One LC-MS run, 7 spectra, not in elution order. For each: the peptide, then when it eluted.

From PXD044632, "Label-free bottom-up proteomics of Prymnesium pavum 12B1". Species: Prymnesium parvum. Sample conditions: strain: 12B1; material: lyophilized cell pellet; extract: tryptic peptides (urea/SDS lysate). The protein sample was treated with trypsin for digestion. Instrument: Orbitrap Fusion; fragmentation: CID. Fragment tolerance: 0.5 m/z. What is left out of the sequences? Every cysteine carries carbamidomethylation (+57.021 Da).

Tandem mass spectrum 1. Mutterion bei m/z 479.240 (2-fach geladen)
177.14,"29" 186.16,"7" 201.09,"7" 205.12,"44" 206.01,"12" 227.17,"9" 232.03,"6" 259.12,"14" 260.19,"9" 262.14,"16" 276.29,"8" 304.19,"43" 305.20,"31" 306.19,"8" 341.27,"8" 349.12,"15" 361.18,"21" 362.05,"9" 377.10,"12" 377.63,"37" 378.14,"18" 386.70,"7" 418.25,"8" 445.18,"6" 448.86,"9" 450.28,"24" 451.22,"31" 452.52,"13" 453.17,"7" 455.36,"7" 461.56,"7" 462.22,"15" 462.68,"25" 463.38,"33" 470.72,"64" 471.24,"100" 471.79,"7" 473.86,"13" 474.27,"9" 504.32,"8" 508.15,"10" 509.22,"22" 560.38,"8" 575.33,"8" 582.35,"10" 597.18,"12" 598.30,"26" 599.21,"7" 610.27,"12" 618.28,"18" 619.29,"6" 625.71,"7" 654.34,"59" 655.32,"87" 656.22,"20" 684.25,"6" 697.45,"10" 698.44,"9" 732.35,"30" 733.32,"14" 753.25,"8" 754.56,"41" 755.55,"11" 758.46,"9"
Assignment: GFVGFTSSR
Confidence in the match: 99%
Peak annotations:
177.14,"29" [a2+] 186.16,"7" [n/a] 201.09,"7" [n/a] 205.12,"44" [b2+] 206.01,"12" [n/a] 227.17,"9" [n/a] 232.03,"6" [n/a] 259.12,"14" [n/a] 260.19,"9" [n/a] 262.14,"16" [y2+] 276.29,"8" [a3+] 304.19,"43" [b3+] 305.20,"31" [n/a] 306.19,"8" [n/a] 341.27,"8" [n/a] 349.12,"15" [y3+] 361.18,"21" [b4+] 362.05,"9" [n/a] 377.10,"12" [n/a] 377.63,"37" [n/a] 378.14,"18" [n/a] 386.70,"7" [n/a] 418.25,"8" [n/a] 445.18,"6" [n/a] 448.86,"9" [n/a] 450.28,"24" [y4+] 451.22,"31" [y8++] 452.52,"13" [n/a] 453.17,"7" [n/a] 455.36,"7" [n/a] 461.56,"7" [n/a] 462.22,"15" [n/a] 462.68,"25" [n/a] 463.38,"33" [n/a] 470.72,"64" [precursor-H2O++] 471.24,"100" [n/a] 471.79,"7" [n/a] 473.86,"13" [n/a] 474.27,"9" [n/a] 504.32,"8" [n/a] 508.15,"10" [n/a] 509.22,"22" [n/a] 560.38,"8" [n/a] 575.33,"8" [n/a] 582.35,"10" [n/a] 597.18,"12" [y5+] 598.30,"26" [n/a] 599.21,"7" [n/a] 610.27,"12" [n/a] 618.28,"18" [n/a] 619.29,"6" [n/a] 625.71,"7" [n/a] 654.34,"59" [y6+] 655.32,"87" [n/a] 656.22,"20" [n/a] 684.25,"6" [n/a] 697.45,"10" [n/a] 698.44,"9" [n/a] 732.35,"30" [n/a] 733.32,"14" [n/a] 753.25,"8" [n/a] 754.56,"41" [n/a] 755.55,"11" [n/a] 758.46,"9" [n/a]
Eluted at 58.9 min

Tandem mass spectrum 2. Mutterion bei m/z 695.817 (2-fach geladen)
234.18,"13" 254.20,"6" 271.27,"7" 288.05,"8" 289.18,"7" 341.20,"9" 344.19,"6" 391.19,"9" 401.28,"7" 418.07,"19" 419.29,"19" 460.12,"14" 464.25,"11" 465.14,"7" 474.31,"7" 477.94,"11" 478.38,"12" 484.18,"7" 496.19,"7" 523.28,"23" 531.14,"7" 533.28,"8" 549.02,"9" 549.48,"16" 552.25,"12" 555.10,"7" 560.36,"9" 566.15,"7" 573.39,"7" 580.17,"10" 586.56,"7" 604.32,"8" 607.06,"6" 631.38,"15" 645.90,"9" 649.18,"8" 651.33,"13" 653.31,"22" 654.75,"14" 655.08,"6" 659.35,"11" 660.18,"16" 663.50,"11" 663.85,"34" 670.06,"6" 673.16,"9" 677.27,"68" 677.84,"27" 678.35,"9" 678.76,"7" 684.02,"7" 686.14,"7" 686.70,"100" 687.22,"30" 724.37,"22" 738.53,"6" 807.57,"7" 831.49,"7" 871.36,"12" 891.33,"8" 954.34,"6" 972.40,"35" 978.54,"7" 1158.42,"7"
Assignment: IGTFTM[Oxidation]ASM[Oxidation]GQSK
Confidence in the match: 99%
Peak annotations:
234.18,"13" [y2+] 254.20,"6" [b3-H2O+] 271.27,"7" [n/a] 288.05,"8" [n/a] 289.18,"7" [n/a] 341.20,"9" [n/a] 344.19,"6" [y3-H2O+] 391.19,"9" [a4+] 401.28,"7" [n/a] 418.07,"19" [n/a] 419.29,"19" [y4+ or b4+] 460.12,"14" [n/a] 464.25,"11" [n/a] 465.14,"7" [n/a] 474.31,"7" [n/a] 477.94,"11" [n/a] 478.38,"12" [n/a] 484.18,"7" [n/a] 496.19,"7" [n/a] 523.28,"23" [n/a] 531.14,"7" [n/a] 533.28,"8" [n/a] 549.02,"9" [n/a] 549.48,"16" [n/a] 552.25,"12" [n/a] 555.10,"7" [n/a] 560.36,"9" [y10++] 566.15,"7" [y5+] 573.39,"7" [n/a] 580.17,"10" [n/a] 586.56,"7" [n/a] 604.32,"8" [n/a] 607.06,"6" [n/a] 631.38,"15" [n/a] 645.90,"9" [n/a] 649.18,"8" [n/a] 651.33,"13" [n/a] 653.31,"22" [y6+] 654.75,"14" [n/a] 655.08,"6" [n/a] 659.35,"11" [n/a] 660.18,"16" [n/a] 663.50,"11" [n/a] 663.85,"34" [n/a] 670.06,"6" [n/a] 673.16,"9" [n/a] 677.27,"68" [n/a] 677.84,"27" [n/a] 678.35,"9" [n/a] 678.76,"7" [n/a] 684.02,"7" [n/a] 686.14,"7" [n/a] 686.70,"100" [precursor-H2O++] 687.22,"30" [n/a] 724.37,"22" [y7+] 738.53,"6" [n/a] 807.57,"7" [n/a] 831.49,"7" [n/a] 871.36,"12" [y8+] 891.33,"8" [n/a] 954.34,"6" [n/a] 972.40,"35" [y9+] 978.54,"7" [n/a] 1158.42,"7" [n/a]
Eluted at 36.1 min

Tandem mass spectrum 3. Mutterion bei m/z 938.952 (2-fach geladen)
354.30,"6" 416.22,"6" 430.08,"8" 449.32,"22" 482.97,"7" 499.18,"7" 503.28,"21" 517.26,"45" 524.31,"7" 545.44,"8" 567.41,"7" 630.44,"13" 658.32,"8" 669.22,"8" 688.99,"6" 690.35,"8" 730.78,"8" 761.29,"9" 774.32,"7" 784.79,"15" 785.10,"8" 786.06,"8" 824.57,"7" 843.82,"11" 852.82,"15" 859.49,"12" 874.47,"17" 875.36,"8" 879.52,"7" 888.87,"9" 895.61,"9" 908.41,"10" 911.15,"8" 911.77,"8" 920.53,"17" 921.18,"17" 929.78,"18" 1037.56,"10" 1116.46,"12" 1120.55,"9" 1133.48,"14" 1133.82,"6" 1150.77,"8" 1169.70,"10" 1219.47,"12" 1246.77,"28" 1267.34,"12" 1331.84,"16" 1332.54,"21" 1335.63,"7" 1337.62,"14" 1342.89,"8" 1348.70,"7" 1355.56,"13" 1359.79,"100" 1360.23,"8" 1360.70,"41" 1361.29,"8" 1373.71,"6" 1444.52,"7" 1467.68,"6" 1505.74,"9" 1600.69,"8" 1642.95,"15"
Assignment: TAGAAGLDEGCLAQSSLGAK
Confidence in the match: 99%
Peak annotations:
354.30,"6" [b5-H2O+] 416.22,"6" [n/a] 430.08,"8" [n/a] 449.32,"22" [n/a] 482.97,"7" [n/a] 499.18,"7" [n/a] 503.28,"21" [n/a] 517.26,"45" [n/a] 524.31,"7" [b7-H2O+] 545.44,"8" [n/a] 567.41,"7" [n/a] 630.44,"13" [n/a] 658.32,"8" [n/a] 669.22,"8" [n/a] 688.99,"6" [n/a] 690.35,"8" [y7+] 730.78,"8" [n/a] 761.29,"9" [y8+] 774.32,"7" [n/a] 784.79,"15" [n/a] 785.10,"8" [n/a] 786.06,"8" [n/a] 824.57,"7" [y17++] 843.82,"11" [n/a] 852.82,"15" [y18++] 859.49,"12" [n/a] 874.47,"17" [y9+] 875.36,"8" [y9+ isotope] 879.52,"7" [y19-H2O++] 888.87,"9" [n/a] 895.61,"9" [n/a] 908.41,"10" [n/a] 911.15,"8" [n/a] 911.77,"8" [n/a] 920.53,"17" [n/a] 921.18,"17" [n/a] 929.78,"18" [precursor-H2O++] 1037.56,"10" [n/a] 1116.46,"12" [b12+] 1120.55,"9" [n/a] 1133.48,"14" [n/a] 1133.82,"6" [n/a] 1150.77,"8" [n/a] 1169.70,"10" [n/a] 1219.47,"12" [n/a] 1246.77,"28" [n/a] 1267.34,"12" [n/a] 1331.84,"16" [n/a] 1332.54,"21" [n/a] 1335.63,"7" [y13+] 1337.62,"14" [n/a] 1342.89,"8" [n/a] 1348.70,"7" [n/a] 1355.56,"13" [n/a] 1359.79,"100" [n/a] 1360.23,"8" [n/a] 1360.70,"41" [n/a] 1361.29,"8" [n/a] 1373.71,"6" [n/a] 1444.52,"7" [n/a] 1467.68,"6" [n/a] 1505.74,"9" [y15+] 1600.69,"8" [n/a] 1642.95,"15" [n/a]
Eluted at 71.1 min

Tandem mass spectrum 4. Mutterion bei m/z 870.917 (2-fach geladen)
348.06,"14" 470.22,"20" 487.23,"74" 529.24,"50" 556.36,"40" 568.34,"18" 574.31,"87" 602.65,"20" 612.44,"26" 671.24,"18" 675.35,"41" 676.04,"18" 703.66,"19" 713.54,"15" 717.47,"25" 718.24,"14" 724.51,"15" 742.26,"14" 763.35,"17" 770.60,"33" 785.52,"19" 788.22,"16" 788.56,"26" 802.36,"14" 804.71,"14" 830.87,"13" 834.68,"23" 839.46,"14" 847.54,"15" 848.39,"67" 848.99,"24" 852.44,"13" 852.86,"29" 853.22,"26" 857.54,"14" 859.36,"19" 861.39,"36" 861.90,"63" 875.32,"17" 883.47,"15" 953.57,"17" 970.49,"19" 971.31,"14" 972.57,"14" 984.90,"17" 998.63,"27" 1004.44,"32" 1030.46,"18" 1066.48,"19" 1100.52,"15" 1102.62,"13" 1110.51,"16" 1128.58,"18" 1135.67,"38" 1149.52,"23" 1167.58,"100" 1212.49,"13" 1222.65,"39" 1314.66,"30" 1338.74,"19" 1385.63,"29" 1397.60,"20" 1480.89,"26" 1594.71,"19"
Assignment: ELLAM[Oxidation]YESLTSPNEK
Confidence in the match: 99%
Peak annotations:
348.06,"14" [n/a] 470.22,"20" [y4-NH3+] 487.23,"74" [y4+] 529.24,"50" [n/a] 556.36,"40" [b5-H2O+] 568.34,"18" [n/a] 574.31,"87" [y5+ or b5+] 602.65,"20" [n/a] 612.44,"26" [n/a] 671.24,"18" [n/a] 675.35,"41" [y6+] 676.04,"18" [n/a] 703.66,"19" [n/a] 713.54,"15" [n/a] 717.47,"25" [n/a] 718.24,"14" [n/a] 724.51,"15" [n/a] 742.26,"14" [n/a] 763.35,"17" [n/a] 770.60,"33" [n/a] 785.52,"19" [n/a] 788.22,"16" [n/a] 788.56,"26" [y7+] 802.36,"14" [n/a] 804.71,"14" [n/a] 830.87,"13" [n/a] 834.68,"23" [n/a] 839.46,"14" [n/a] 847.54,"15" [n/a] 848.39,"67" [b7-H2O+] 848.99,"24" [n/a] 852.44,"13" [n/a] 852.86,"29" [n/a] 853.22,"26" [n/a] 857.54,"14" [n/a] 859.36,"19" [n/a] 861.39,"36" [n/a] 861.90,"63" [precursor-H2O++] 875.32,"17" [y8+] 883.47,"15" [n/a] 953.57,"17" [b8+] 970.49,"19" [n/a] 971.31,"14" [n/a] 972.57,"14" [n/a] 984.90,"17" [n/a] 998.63,"27" [n/a] 1004.44,"32" [y9+] 1030.46,"18" [n/a] 1066.48,"19" [b9+] 1100.52,"15" [n/a] 1102.62,"13" [n/a] 1110.51,"16" [n/a] 1128.58,"18" [n/a] 1135.67,"38" [n/a] 1149.52,"23" [b10-H2O+ or y10-H2O+] 1167.58,"100" [y10+] 1212.49,"13" [n/a] 1222.65,"39" [n/a] 1314.66,"30" [y11+] 1338.74,"19" [n/a] 1385.63,"29" [y12+] 1397.60,"20" [n/a] 1480.89,"26" [n/a] 1594.71,"19" [b14+]
Eluted at 85.4 min

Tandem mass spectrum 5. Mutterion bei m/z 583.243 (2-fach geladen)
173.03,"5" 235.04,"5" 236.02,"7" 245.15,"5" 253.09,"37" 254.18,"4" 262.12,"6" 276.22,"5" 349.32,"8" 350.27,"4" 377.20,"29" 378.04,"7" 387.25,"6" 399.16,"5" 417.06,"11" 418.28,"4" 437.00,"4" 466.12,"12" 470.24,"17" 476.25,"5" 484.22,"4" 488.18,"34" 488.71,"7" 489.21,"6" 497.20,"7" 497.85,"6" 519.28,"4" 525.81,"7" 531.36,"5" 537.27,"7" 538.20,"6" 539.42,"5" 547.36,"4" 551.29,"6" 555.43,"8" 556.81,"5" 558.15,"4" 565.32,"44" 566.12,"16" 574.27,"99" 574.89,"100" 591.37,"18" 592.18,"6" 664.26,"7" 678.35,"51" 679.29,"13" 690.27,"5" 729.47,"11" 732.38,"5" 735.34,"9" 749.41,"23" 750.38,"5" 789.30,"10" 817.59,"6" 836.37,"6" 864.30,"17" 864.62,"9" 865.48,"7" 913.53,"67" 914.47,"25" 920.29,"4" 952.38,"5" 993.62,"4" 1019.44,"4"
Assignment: GDEDASDVTEK
Confidence in the match: 99%
Peak annotations:
173.03,"5" [b2+] 235.04,"5" [n/a] 236.02,"7" [n/a] 245.15,"5" [n/a] 253.09,"37" [n/a] 254.18,"4" [n/a] 262.12,"6" [n/a] 276.22,"5" [y2+] 349.32,"8" [n/a] 350.27,"4" [n/a] 377.20,"29" [y3+] 378.04,"7" [y3+ isotope] 387.25,"6" [n/a] 399.16,"5" [b4-H2O+] 417.06,"11" [b4+] 418.28,"4" [n/a] 437.00,"4" [n/a] 466.12,"12" [n/a] 470.24,"17" [b5-H2O+] 476.25,"5" [y4+] 484.22,"4" [n/a] 488.18,"34" [b5+] 488.71,"7" [n/a] 489.21,"6" [n/a] 497.20,"7" [y9++] 497.85,"6" [n/a] 519.28,"4" [n/a] 525.81,"7" [n/a] 531.36,"5" [n/a] 537.27,"7" [n/a] 538.20,"6" [n/a] 539.42,"5" [n/a] 547.36,"4" [n/a] 551.29,"6" [n/a] 555.43,"8" [n/a] 556.81,"5" [n/a] 558.15,"4" [n/a] 565.32,"44" [n/a] 566.12,"16" [n/a] 574.27,"99" [precursor-H2O++] 574.89,"100" [n/a] 591.37,"18" [y5+] 592.18,"6" [y5+ isotope] 664.26,"7" [n/a] 678.35,"51" [y6+] 679.29,"13" [y6+ isotope] 690.27,"5" [b7+] 729.47,"11" [n/a] 732.38,"5" [y7-NH3+] 735.34,"9" [n/a] 749.41,"23" [y7+] 750.38,"5" [y7+ isotope] 789.30,"10" [b8+] 817.59,"6" [n/a] 836.37,"6" [n/a] 864.30,"17" [y8+] 864.62,"9" [n/a] 865.48,"7" [n/a] 913.53,"67" [n/a] 914.47,"25" [n/a] 920.29,"4" [n/a] 952.38,"5" [n/a] 993.62,"4" [n/a] 1019.44,"4" [b10+]
Eluted at 17.8 min

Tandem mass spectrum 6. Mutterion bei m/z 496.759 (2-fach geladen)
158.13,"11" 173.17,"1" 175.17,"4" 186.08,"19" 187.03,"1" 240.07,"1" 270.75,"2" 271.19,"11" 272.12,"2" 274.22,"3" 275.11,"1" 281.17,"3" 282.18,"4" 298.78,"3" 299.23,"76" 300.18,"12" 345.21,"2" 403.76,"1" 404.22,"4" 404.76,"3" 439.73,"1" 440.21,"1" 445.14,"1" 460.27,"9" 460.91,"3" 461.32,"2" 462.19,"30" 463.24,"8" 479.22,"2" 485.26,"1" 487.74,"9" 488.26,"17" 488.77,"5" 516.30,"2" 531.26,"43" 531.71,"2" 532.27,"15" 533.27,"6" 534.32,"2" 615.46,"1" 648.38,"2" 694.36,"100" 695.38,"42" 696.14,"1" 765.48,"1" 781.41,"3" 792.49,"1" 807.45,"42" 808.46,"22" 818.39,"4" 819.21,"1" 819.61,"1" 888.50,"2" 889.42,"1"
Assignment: NALYADAVR
Confidence in the match: 99%
Peak annotations:
158.13,"11" [a2+ or y1-NH3+] 173.17,"1" [n/a] 175.17,"4" [y1+] 186.08,"19" [b2+] 187.03,"1" [n/a] 240.07,"1" [n/a] 270.75,"2" [n/a] 271.19,"11" [a3+] 272.12,"2" [n/a] 274.22,"3" [y2+] 275.11,"1" [n/a] 281.17,"3" [b3-H2O+] 282.18,"4" [b3-NH3+] 298.78,"3" [n/a] 299.23,"76" [b3+] 300.18,"12" [n/a] 345.21,"2" [y3+] 403.76,"1" [n/a] 404.22,"4" [y7++] 404.76,"3" [n/a] 439.73,"1" [n/a] 440.21,"1" [n/a] 445.14,"1" [n/a] 460.27,"9" [y4+] 460.91,"3" [n/a] 461.32,"2" [n/a] 462.19,"30" [b4+] 463.24,"8" [b4+ isotope] 479.22,"2" [n/a] 485.26,"1" [n/a] 487.74,"9" [precursor-H2O++] 488.26,"17" [n/a] 488.77,"5" [n/a] 516.30,"2" [n/a] 531.26,"43" [y5+] 531.71,"2" [n/a] 532.27,"15" [n/a] 533.27,"6" [b5+] 534.32,"2" [b5+ isotope] 615.46,"1" [n/a] 648.38,"2" [n/a] 694.36,"100" [y6+] 695.38,"42" [y6+ isotope] 696.14,"1" [n/a] 765.48,"1" [n/a] 781.41,"3" [n/a] 792.49,"1" [n/a] 807.45,"42" [y7+] 808.46,"22" [y7+ isotope] 818.39,"4" [b8+] 819.21,"1" [b8+ isotope] 819.61,"1" [n/a] 888.50,"2" [n/a] 889.42,"1" [n/a]
Eluted at 47.4 min

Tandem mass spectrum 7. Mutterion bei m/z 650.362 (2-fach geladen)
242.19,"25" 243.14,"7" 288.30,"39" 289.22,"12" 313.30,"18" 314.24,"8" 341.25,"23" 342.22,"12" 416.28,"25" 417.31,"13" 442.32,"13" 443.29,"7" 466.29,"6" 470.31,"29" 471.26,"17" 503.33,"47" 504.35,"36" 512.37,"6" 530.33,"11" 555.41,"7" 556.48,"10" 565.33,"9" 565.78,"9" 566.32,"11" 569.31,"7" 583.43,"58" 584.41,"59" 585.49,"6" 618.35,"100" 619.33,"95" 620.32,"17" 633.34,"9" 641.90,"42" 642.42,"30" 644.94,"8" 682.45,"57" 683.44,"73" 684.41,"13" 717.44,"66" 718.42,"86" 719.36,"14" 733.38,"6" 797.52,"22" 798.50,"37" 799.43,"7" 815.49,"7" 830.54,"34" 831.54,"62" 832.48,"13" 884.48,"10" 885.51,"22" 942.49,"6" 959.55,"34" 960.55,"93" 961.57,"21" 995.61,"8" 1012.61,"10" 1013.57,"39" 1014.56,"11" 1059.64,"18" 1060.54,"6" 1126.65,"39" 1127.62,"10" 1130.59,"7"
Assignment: GLAVELVDSQLR
Confidence in the match: 99%
Peak annotations:
242.19,"25" [b3+] 243.14,"7" [n/a] 288.30,"39" [y2+] 289.22,"12" [n/a] 313.30,"18" [a4+] 314.24,"8" [n/a] 341.25,"23" [b4+] 342.22,"12" [n/a] 416.28,"25" [y3+] 417.31,"13" [n/a] 442.32,"13" [a5+] 443.29,"7" [n/a] 466.29,"6" [n/a] 470.31,"29" [b5+] 471.26,"17" [n/a] 503.33,"47" [y4+] 504.35,"36" [n/a] 512.37,"6" [n/a] 530.33,"11" [n/a] 555.41,"7" [a6+] 556.48,"10" [y10-H2O++] 565.33,"9" [b6-H2O+ or y10++] 565.78,"9" [n/a] 566.32,"11" [n/a] 569.31,"7" [n/a] 583.43,"58" [b6+] 584.41,"59" [n/a] 585.49,"6" [n/a] 618.35,"100" [y5+] 619.33,"95" [n/a] 620.32,"17" [n/a] 633.34,"9" [n/a] 641.90,"42" [n/a] 642.42,"30" [n/a] 644.94,"8" [n/a] 682.45,"57" [b7+] 683.44,"73" [n/a] 684.41,"13" [n/a] 717.44,"66" [y6+] 718.42,"86" [n/a] 719.36,"14" [n/a] 733.38,"6" [n/a] 797.52,"22" [b8+] 798.50,"37" [n/a] 799.43,"7" [n/a] 815.49,"7" [n/a] 830.54,"34" [y7+] 831.54,"62" [n/a] 832.48,"13" [n/a] 884.48,"10" [b9+] 885.51,"22" [n/a] 942.49,"6" [y8-NH3+] 959.55,"34" [y8+] 960.55,"93" [n/a] 961.57,"21" [n/a] 995.61,"8" [b10-NH3+] 1012.61,"10" [b10+] 1013.57,"39" [n/a] 1014.56,"11" [n/a] 1059.64,"18" [n/a] 1060.54,"6" [n/a] 1126.65,"39" [n/a] 1127.62,"10" [n/a] 1130.59,"7" [n/a]
Eluted at 89.0 min